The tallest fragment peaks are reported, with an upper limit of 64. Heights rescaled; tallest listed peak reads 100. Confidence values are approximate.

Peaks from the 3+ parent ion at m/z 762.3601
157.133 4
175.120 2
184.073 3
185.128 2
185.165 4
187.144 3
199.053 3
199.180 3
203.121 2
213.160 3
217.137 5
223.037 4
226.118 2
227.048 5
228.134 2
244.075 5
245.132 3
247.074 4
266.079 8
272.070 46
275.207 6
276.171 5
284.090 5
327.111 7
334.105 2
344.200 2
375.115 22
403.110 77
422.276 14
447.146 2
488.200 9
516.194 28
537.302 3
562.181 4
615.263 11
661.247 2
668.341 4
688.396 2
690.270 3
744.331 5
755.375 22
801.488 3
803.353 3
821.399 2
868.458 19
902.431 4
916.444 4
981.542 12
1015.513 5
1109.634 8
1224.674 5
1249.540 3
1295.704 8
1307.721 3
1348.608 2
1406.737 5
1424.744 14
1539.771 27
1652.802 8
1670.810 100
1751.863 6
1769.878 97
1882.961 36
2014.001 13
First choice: C(cam)Q(-nh3)MLVMDEADKLLSMDFKK
Conf.: 90%
Modifications: carbamidomethylation on C1 and ammonia loss on Q2 | Calculated monoisotopic mass: 2284.0612 Da | Intensity explained: 86% | Cleavages seen: 16 of 18 | Taxon: Nematostella vectensis | Observed mass: 2284.058 Da
Annotated peaks: {"275.207": "y2", "422.276": "y3", "537.302": "y4", "668.341": "y5", "755.375": "y6", "868.458": "y7", "981.542": "y8", "1109.634": "y9", "1224.674": "y10", "1295.704": "y11", "1424.744": "y12", "1539.771": "y13", "1670.810": "y14", "1769.878": "y15", "1882.961": "y16", "2014.001": "y17", "272.070": "b2", "403.110": "b3", "516.194": "b4", "615.263": "b5", "1406.737": "y12-18", "1652.802": "y14-18", "1751.863": "y15-18", "244.075": "a2", "375.115": "a3", "488.200": "a4", "185.165": "internal LV-28", "213.160": "internal LV", "217.137": "internal ML-28", "245.132": "internal ML", "247.074": "internal MD", "276.171": "internal FK", "334.105": "internal SMD", "344.200": "internal MLV"}

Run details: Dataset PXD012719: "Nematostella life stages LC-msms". Taxonomy: Nematostella vectensis. The protein sample was treated with trypsin for digestion. Analysis was carried out on Q Exactive. These are deconvoluted peaks, so an ion of higher charge, the precursor included, can appear at its 1+ m/z.